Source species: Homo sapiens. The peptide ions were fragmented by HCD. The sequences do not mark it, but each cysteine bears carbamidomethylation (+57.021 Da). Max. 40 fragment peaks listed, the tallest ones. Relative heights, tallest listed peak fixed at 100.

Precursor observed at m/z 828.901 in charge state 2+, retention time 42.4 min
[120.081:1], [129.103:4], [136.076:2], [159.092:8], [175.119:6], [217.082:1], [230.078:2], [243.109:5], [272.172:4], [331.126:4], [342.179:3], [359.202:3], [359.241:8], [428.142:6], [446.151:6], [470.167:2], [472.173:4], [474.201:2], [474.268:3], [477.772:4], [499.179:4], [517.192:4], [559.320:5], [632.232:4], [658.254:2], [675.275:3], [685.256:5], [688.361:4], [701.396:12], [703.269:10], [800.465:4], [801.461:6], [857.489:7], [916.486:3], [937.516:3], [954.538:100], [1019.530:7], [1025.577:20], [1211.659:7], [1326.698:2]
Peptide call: GGDTDWAPGVGAVDLAR
ID confidence: almost certain, 99%
Formula: C71H109N21O25
Protein: Protein FAM131B (FAM131B, Q86XD5)
Protein positions: 254-270
Protein's organism: Homo sapiens
Order not shown by the fragments: G1-D3, G11-V13, L15-A16
Peak assignments: 175.12 is y1, 359.24 is y3, 474.27 is y4, 701.40 is y7, 800.47 is y8, 857.49 is y9, 954.54 is y10, 477.77 is y10^2, 1025.58 is y11, 1211.66 is y12, 230.08 is b3, 331.13 is b4, 446.15 is b5, 632.23 is b6, 703.27 is b7, 937.52 is y10-NH3, 428.14 is b5-H2O, 685.26 is b7-H2O, 675.28 is a7, 217.08 is int DT, 474.20 is int TDWA, 159.09 is imm W